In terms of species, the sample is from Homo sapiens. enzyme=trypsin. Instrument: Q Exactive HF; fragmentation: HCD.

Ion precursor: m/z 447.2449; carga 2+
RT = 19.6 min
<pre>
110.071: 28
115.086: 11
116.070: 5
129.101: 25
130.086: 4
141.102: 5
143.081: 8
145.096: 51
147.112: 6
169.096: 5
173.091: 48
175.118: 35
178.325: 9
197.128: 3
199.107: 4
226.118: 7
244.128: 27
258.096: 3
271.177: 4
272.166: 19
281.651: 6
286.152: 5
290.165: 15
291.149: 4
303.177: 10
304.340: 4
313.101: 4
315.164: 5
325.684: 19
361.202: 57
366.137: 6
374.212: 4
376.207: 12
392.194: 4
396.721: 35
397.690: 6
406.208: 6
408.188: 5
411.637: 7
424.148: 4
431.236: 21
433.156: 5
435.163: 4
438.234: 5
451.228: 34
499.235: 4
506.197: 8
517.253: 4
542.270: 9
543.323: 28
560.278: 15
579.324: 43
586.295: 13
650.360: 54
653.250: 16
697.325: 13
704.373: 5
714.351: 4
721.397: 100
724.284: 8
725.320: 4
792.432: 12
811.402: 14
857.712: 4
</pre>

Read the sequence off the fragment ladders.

Precursor m/z 447.2449 at 2+ works out to 892.475 Da neutral mass.

y ladder, read from the C-terminal end, beginning with water plus a proton (19.018):
y1 175.118: +156.100 = R
y3 451.228: +276.110 = possibly E + F
y4 579.324: +128.096 = K
y5 650.360: +71.036 = A
y6 721.397: +71.037 = A
y7 792.432: +71.035 = A
Delta mass, final y ion to intact peptide (MH+): 101.05 = T

b series (read from the N-terminus; start 1.007, a proton):
b2 173.091: +172.084 = possibly A + T
b3 244.128: +71.037 = A
b4 315.164: +71.036 = A

So far the sequence reads TAAAK[gap 276.110]R, with masses in place of the unread parts.

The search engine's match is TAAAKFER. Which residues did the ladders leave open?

FE weighs 276.111, for the gap of 276.110.
Calculated mass 892.477 Da; observed 892.475 Da.

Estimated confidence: 99%
Labelled peaks: y6 = 721.397; y6++ = 361.202; y5 = 650.360; a2 = 145.096; b2 = 173.091; y4 = 579.324; y1 = 175.118; y7++ = 396.721; y3 = 451.228; b3 = 244.128; y5++ = 325.684; y4++ = 290.165; y7 = 792.432; AA-CO internal = 115.086; AA internal = 143.081; b3-H2O = 226.118; y4-NH3++ = 281.651; y2-H2O = 286.152; b4 = 315.164; y6-NH3 = 704.373; parent-H2O++ = 438.234; AAK internal = 271.177